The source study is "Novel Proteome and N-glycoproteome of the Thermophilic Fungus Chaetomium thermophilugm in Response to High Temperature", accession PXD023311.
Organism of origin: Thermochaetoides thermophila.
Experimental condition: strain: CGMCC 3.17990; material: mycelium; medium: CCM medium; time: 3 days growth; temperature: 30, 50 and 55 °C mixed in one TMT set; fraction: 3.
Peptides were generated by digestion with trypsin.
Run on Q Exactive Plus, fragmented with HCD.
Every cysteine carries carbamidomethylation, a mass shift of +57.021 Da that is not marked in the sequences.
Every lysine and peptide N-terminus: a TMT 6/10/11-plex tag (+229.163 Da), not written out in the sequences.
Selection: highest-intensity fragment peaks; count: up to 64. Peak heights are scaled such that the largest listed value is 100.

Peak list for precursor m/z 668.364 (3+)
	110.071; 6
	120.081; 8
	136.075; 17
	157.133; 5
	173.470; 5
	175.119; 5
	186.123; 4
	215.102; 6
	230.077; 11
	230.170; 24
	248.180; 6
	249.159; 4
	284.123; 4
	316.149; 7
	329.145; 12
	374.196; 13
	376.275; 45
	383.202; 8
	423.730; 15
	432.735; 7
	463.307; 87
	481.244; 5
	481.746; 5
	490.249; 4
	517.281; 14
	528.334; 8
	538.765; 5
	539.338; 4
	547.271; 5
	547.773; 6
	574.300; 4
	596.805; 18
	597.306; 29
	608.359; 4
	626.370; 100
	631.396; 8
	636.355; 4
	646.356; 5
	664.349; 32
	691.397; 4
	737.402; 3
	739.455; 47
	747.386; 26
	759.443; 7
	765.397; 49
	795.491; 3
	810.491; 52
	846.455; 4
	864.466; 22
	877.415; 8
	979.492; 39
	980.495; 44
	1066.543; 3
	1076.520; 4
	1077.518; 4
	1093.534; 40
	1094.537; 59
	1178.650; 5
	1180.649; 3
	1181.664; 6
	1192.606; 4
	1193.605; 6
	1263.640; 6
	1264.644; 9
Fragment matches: {"y_1 +K": 376.275, "y_2 +S": 463.307, "y_3 +Y": 626.370, "y_4 +L": 739.455, "y_5 +A": 810.491, "b_3 +EGT": 517.281, "b_4 +F": 664.349, "b_5 +T": 765.397, "b_6 +V": 864.466, "b_7 +D": 979.492, "b_8 +N": 1093.534, "b_9 +V": 1192.606, "b_10 +A": 1263.640, "y_3-H2O": 608.359, "b_5-H2O": 747.386, "b_6-H2O": 846.455, "a_4": 636.355, "a_5": 737.402, "int(VD)": 215.102, "int(DN)": 230.077, "int(TVD)": 316.149, "int(VDN)": 329.145, "immonium F": 120.081, "immonium Y": 136.075, "cleaved tag": 230.170, "b_7 13C": 980.495, "b_8 13C": 1094.537, "b_9 13C": 1193.605, "b_10 13C": 1264.644}
Peptide call: EGTFTVDNVALYSK via the M+1 peak [90%]
Formula: C85[13C]8H146N18[15N]2O28 | Theoretical neutral mass: 2001.0825 Da | Explained intensity: 77% | Bond coverage: 11 of 13 | From protein: Serine hydrolase-like protein (CTHT_0028350, G0S7J3) | Protein's organism: Chaetomium thermophilum | Residues the ladder does not order: E1-T3